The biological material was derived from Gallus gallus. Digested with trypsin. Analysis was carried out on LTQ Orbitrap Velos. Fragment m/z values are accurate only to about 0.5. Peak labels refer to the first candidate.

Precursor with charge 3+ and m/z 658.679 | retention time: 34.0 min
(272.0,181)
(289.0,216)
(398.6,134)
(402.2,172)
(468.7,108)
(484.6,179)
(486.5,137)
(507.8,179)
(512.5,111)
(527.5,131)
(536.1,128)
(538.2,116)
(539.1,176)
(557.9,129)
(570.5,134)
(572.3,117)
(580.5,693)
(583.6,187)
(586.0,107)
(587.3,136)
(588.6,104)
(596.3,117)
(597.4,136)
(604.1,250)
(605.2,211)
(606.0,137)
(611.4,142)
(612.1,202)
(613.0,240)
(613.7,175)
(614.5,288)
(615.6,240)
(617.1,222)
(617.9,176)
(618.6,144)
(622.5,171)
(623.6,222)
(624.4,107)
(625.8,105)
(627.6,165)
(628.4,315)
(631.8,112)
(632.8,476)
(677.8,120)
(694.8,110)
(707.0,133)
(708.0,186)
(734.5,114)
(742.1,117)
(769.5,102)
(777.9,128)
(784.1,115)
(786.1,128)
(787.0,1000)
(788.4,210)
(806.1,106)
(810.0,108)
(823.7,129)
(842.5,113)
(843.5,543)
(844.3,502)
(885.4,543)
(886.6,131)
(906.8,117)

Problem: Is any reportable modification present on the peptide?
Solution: Yes, this peptide carries carbamidomethylation on C1 and carbamidomethylation on C4.

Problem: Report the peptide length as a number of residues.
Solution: Its length is 17 residues.

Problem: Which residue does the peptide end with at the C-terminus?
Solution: Arginine, symbol R.

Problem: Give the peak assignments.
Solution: {"y5": 570.5, "y8 +VES": 885.4, "y10(2+) +TK": 557.9, "y13(2+) +GLQ": 707.0, "y14(2+) +C(cam)": 787.0, "y15(2+) +I": 843.5, "b2 +C(cam)K": 289.0, "b3 +I": 402.2, "y8 iso1": 886.6}

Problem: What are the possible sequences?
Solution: C(cam)KIC(cam)GLQTKVESPQGLR
Estimated probability: 99%

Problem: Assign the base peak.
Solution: The peak at m/z 787.0 is y14(2+): the last 14 residues (CGLQTKVESPQGLR), charge 2+.

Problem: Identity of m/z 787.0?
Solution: What appears at m/z 787.0 is y14(2+), namely the last 14 residues (CGLQTKVESPQGLR), charge 2+.